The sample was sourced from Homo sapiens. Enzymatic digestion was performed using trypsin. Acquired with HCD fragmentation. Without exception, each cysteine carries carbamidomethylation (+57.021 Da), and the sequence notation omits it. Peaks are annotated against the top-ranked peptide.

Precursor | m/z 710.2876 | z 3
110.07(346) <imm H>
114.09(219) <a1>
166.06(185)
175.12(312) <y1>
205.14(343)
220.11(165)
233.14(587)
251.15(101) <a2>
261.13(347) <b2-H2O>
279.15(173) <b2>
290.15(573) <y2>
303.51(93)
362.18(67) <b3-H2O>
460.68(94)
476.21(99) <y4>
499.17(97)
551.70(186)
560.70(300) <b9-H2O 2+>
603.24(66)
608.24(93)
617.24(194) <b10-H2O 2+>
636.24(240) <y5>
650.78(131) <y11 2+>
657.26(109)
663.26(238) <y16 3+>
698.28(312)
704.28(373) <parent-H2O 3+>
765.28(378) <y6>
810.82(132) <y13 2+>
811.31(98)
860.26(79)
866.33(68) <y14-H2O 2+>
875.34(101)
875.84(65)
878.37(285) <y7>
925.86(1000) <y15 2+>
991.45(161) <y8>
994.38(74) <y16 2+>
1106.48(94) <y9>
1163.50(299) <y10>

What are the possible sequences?
(+42.01)-VHTECCHGDLLECADDR
Conf.: probable